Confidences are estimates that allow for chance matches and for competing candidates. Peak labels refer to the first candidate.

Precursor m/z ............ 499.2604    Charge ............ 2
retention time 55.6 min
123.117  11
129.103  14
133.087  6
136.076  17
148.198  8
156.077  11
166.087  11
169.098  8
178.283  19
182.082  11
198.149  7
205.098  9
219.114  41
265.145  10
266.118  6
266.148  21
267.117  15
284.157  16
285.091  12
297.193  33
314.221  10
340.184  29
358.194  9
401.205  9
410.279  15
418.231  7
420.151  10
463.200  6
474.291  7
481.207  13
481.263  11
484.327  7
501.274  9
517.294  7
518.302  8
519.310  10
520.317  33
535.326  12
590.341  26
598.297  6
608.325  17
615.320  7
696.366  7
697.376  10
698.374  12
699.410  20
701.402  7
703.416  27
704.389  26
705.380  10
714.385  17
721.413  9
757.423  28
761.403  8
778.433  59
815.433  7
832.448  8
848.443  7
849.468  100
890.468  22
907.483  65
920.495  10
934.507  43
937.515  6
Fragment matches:
* 166.087 = y1+ +F
* 535.326 = y5+
* 703.416 = y7+ +PA
* 519.310 = z5+
* 590.341 = z6+ +A
* 463.200 = b4+
* 704.389 = b6+ +KI
* 761.403 = b7+ +G
* 832.448 = b8+ +A
* 608.325 = c5+
* 721.413 = c6+ +I
* 778.433 = c7+ +G
* 849.468 = c8+ +A
* 219.114 = y2-H2O+
* 518.302 = y5-NH3+
* 520.317 = z5+H+
* 267.117 = a2+
* 297.193 = internal PAK
* 410.279 = internal PAKI
* 136.076 = immonium Y
Peptide: YMPAKIGAF
Certainty: high, 99%
Elemental formula: C48H72N10O11S | Cleavages seen: 7 of 8 | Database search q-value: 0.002

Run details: The sample was obtained from Homo sapiens. The peptides were analyzed without enzymatic digestion. Acquisition: EThcD on Orbitrap Fusion Lumos.